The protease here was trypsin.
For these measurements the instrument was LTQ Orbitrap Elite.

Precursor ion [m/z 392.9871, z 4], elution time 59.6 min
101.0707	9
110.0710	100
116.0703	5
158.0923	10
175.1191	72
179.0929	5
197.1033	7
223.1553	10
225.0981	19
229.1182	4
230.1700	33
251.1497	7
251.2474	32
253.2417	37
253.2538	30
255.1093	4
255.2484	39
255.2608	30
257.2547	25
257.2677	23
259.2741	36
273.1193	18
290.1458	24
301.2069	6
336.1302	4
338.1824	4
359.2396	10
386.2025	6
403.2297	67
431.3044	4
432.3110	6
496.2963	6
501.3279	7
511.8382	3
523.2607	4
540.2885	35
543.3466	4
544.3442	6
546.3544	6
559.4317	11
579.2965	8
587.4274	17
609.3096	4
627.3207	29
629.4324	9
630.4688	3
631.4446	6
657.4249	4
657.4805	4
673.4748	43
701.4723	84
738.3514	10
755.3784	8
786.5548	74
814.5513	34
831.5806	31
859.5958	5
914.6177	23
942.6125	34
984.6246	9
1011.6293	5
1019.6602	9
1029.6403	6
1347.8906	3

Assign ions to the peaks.
imm(Q)	101.0707
imm(H)	110.0710
y1-NH3	158.0923
y1	175.1191
internal SH-CO	197.1033
internal HL-CO	223.1553
internal SH	225.0981
internal LD	229.1182
cleaved tag	230.1700
internal HL	251.1497
y2-NH3	273.1193
y2	290.1458
internal SHL	338.1824
y3-NH3	386.2025
y3	403.2297
y4-NH3	523.2607
y4	540.2885
a1	559.4317
b1	587.4274
y5-H2O	609.3096
y5	627.3207
a2	673.4748
b2	701.4723
y6-NH3	738.3514
y6	755.3784
a3	786.5548
b3	814.5513
a4	914.6177
b4	942.6125
b5-H2O	1011.6293
b5	1029.6403

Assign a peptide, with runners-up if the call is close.
[+229.1629]-K[+229.1629]NLQSHLDR
ID confidence: 99%

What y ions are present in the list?
y1, y2, y3, y4, y5 and y6.